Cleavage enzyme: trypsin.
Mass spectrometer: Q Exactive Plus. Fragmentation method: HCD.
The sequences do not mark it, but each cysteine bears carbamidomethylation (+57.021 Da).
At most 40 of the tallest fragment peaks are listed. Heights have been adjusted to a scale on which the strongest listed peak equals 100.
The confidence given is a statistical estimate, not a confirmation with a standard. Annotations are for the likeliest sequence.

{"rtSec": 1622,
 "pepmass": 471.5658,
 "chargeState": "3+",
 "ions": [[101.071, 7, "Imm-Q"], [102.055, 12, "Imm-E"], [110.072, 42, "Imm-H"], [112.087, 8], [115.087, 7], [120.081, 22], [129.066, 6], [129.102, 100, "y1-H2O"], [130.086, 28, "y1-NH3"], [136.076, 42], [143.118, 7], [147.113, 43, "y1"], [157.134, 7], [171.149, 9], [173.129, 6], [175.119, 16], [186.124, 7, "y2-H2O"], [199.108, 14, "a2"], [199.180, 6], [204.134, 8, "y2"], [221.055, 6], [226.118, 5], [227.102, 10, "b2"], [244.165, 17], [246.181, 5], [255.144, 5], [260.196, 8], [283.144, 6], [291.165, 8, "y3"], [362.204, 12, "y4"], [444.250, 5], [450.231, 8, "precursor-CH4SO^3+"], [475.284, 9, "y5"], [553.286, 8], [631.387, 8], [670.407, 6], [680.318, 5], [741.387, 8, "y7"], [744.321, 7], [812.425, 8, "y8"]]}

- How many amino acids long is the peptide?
  Number of residues: 13.

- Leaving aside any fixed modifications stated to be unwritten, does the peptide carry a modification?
  Yes. Mods: oxidation on M4.

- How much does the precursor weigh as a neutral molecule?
  M = (m/z − 1.00728) × 3 = 1411.676 Da.

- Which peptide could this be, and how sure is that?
  PEQM[Oxidation]VAEHIASGK
Confidence in the match: high

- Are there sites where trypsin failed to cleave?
  None were missed.

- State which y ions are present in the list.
  y1, y2, y3, y4, y5, y7 and y8.

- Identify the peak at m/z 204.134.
  Assignment for m/z 204.134: y2, i.e. the last 2 residues (GK), charge 1+.